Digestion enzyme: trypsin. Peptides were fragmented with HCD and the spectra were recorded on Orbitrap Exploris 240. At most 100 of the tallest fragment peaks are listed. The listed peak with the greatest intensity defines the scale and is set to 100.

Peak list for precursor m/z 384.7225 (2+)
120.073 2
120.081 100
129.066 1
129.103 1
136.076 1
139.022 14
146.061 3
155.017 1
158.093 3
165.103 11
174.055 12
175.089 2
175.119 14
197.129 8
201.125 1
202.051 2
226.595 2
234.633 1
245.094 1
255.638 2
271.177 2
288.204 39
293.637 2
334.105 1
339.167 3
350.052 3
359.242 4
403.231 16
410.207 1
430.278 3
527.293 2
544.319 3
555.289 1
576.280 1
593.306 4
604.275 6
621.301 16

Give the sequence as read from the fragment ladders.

The neutral mass of the precursor (m/z 384.7225, 2+) is 767.430 Da.

y series, read from the C-terminus, starting from water plus a proton (19.018):
y1 175.119: +156.101 = R
y2 288.204: +113.085 = L/I
y3 359.242: +71.038 = A
y4 430.278: +71.036 = A
y5 544.319: +114.041 = N
How far from the last y ion to MH+? 224.12 = residues left unassigned

For the b series, read from the N-terminus and start from a proton (1.007):
b(n) 339.167: +338.160 = residues left unassigned
b(n) 410.207: +71.040 = A
The whole peptide (MH+ - H2O) lies 340.22 above the last b ion, matching residues left unassigned

Reading, N- to C-terminus: [224.12]NAALR (unresolved stretches are given as masses). Leu and Ile weigh the same, so both are written L.

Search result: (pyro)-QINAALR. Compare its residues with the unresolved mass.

224.12 = (pyro)-QI (calculated 224.116)
Whole peptide: calculated 767.429 Da, measured 767.430.

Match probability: 0.99
Fragment assignments: 158.09 y(1)-NH3 | 175.12 y(1) | 197.13 a(2) | 271.18 y(2)-NH3 | 288.20 y(2) | 339.17 b(3) | 359.24 y(3) | 410.21 b(4) | 430.28 y(4) | 527.29 y(5)-NH3 | 544.32 y(5)